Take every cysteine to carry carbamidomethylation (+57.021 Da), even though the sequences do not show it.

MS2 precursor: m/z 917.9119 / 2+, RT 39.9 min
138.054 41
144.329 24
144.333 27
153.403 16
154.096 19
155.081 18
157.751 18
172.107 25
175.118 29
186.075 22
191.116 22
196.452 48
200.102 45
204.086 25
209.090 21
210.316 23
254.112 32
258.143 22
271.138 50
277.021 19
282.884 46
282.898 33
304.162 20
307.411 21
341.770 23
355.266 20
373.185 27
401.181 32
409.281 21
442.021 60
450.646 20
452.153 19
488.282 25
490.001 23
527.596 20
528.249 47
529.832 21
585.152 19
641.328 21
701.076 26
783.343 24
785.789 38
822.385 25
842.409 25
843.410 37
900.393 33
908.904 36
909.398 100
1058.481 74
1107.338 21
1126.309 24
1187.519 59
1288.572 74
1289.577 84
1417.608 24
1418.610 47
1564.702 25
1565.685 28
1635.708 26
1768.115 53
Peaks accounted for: 175.118: y1 +R, 304.162: y2 +E, 528.249: y4 +SH, 641.328: y5 +L, 842.409: y7 +NS, 1058.481: y9 +SE, 1187.519: y10 +E, 1288.572: y11 +T, 1417.608: y12 +E, 1635.708: y14 +AF, 200.102: b2 +QA, 271.138: b3 +A, 254.112: b3-NH3, 401.181: b4-NH3, 172.107: a2, 908.904: parent-H2O++, 909.398: parent-NH3++, 1289.577: y11 isotope
Putative peptide: QAAFETESENSLSHER
Probability: 99%
Alternative assignments: none in contention
Modifications: none
Calculated mass: 1833.8129 Da
Bonds covered: 11 of 15
Precursor neutral mass: 1833.809 Da

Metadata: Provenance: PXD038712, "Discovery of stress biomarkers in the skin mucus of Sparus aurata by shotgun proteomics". Source species: Sparus aurata. The sample: material: skin mucus; treatment: hypoxia. The protease here was trypsin. Instrument of acquisition: Q Exactive.